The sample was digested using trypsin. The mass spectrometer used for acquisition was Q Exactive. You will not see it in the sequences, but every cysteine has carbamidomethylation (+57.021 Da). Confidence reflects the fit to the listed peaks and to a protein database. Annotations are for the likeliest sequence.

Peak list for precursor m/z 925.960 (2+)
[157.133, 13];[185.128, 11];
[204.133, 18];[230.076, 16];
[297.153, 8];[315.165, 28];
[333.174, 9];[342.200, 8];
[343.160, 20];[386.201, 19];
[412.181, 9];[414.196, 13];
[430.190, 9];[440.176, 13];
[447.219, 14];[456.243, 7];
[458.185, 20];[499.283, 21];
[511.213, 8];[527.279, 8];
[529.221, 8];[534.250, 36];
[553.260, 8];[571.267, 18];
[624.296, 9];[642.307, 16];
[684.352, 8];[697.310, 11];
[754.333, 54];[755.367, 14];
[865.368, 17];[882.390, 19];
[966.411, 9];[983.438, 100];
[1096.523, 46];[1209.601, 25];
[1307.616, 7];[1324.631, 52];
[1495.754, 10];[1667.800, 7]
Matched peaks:
157.133 a2
185.128 b2
204.133 y2
230.076 int(N[+0.9840]GG)
315.165 y3-H2O
333.174 y3
342.200 int(IDL)
343.160 int(N[+0.9840]GGI)
386.201 a5
414.196 b5
430.190 y4-NH3
447.219 y4
499.283 a6
527.279 b6
534.250 y5
624.296 b7-H2O
642.307 b7
697.310 y6
754.333 y7
865.368 y8-NH3
882.390 y8
966.411 y9-NH3
983.438 y9
1096.523 y10
1209.601 y11
1307.616 y12-NH3
1324.631 y12
Shortlist: {"LAN[+0.9840]GGIDLITQGYSNEGK": "95%"}
Monoisotopic mass: 1849.9058 Da
Matched intensity: 82%
Residues whose order the peaks leave open: L1-A2, N3-G5, G17-K18